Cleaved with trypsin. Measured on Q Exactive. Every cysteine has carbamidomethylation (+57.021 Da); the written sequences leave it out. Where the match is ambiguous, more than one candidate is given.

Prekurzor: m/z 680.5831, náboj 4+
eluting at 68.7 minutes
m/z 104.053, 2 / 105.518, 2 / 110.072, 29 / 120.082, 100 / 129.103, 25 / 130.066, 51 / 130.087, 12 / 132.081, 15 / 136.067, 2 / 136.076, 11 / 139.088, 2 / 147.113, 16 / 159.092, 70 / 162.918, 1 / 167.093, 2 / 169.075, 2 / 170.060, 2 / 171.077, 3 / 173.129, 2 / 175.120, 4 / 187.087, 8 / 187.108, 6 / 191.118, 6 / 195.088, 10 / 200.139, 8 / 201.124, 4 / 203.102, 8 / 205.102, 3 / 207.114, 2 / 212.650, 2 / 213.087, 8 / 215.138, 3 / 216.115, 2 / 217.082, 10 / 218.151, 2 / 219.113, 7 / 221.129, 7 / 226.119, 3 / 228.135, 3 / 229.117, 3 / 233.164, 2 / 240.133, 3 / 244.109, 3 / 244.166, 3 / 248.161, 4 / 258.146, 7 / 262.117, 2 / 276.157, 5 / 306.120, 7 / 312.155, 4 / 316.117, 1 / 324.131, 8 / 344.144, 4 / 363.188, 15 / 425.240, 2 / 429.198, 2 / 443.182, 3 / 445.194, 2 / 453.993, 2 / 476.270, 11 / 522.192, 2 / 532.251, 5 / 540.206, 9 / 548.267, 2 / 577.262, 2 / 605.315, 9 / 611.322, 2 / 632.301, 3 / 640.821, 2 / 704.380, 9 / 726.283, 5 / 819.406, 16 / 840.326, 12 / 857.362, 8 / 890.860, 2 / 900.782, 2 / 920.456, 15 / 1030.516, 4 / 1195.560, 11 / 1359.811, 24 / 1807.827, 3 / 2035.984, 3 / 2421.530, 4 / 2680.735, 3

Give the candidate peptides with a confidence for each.
HGESEWNKLNLFTGWTDVELSEK
Match confidence: 99%

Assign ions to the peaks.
{"imm. H": 110.07, "imm. F": 120.08, "y1-H2O": 129.10, "y2-NH3^2": 130.07, "y1-NH3": 130.09, "y1": 147.11, "imm. W": 159.09, "a2": 167.09, "int(LS-CO)": 173.13, "b2": 195.09, "int(LN-CO)": 200.14, "int(LS)": 201.12, "int(GW-CO)": 216.12, "int(ES)": 217.08, "int(LN)": 228.14, "int(VE)": 229.12, "int(GW)": 244.11, "y2-H2O": 258.15, "y2": 276.16, "b3-H2O": 306.12, "b3": 324.13, "int(DVE)": 344.14, "y3": 363.19, "int(TDVE)": 445.19, "y4": 476.27, "b5-H2O": 522.19, "b9-H2O^2": 532.25, "b5": 540.21, "y5": 605.32, "y6": 704.38, "b6": 726.28, "y7": 819.41, "b7": 840.33, "y8": 920.46, "b10": 1195.56}

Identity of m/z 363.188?
At m/z 363.188: y3, corresponding to the last 3 residues (SEK), charge 1+.

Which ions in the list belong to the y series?
y1, y2, y3, y4, y5, y6, y7 and y8.

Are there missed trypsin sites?
The sequence shows 1: after K8.